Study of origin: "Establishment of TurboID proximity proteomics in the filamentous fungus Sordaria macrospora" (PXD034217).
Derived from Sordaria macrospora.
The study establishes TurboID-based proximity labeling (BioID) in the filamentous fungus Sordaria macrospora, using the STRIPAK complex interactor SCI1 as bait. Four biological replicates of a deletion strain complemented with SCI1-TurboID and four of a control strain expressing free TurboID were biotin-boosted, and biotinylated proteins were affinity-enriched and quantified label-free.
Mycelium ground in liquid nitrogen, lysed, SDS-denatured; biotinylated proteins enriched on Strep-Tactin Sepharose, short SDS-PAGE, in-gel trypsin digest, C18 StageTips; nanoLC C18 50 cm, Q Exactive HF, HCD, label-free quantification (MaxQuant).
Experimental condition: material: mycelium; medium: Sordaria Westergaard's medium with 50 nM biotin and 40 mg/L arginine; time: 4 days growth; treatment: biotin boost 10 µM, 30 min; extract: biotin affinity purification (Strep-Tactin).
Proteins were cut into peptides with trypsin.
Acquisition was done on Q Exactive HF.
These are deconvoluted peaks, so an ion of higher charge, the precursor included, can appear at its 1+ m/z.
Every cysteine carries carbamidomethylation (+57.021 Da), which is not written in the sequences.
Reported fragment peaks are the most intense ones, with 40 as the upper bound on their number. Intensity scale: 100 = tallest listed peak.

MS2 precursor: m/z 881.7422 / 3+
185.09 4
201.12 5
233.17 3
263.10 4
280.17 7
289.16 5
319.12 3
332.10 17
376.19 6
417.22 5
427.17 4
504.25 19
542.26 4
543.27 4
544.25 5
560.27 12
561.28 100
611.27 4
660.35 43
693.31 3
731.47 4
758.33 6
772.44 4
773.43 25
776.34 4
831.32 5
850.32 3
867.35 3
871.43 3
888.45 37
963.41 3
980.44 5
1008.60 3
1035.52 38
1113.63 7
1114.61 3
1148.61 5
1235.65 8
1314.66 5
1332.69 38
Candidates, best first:
- GNCWTTFIDDTPSLFDLVGSQNR (very strong, 99%)
Elemental formula: C115H171N31O39S
Monoisotopic mass: 2642.2071 Da
Precursor error: -0.9 ppm
Share of listed intensity explained: 85%
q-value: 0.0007
Taxon: Sordaria macrospora
Precursor neutral mass: 2642.205 Da
Termini: one end was not made by the enzyme
Residues the ladder does not order: G1-C3, W4-F7, D9-T11, N22-R23
Fragment ions: y5 (561.28), y6 (660.35), y9 (1035.52), y12 (1332.69), y8 (888.45), y7 (773.43), y4 (504.25), b3 (332.10), int PSLFD (560.27), y11 (1235.65), int FID (376.19), y5-NH3 (544.25), y3 (417.22), int SL (201.12), b8 (980.44), y2 (289.16), y10 (1148.61), y5-H2O (543.27), int FD (263.10), int PS (185.09), y8-NH3 (871.43), b8-NH3 (963.41), b7-NH3 (850.32), b7 (867.35)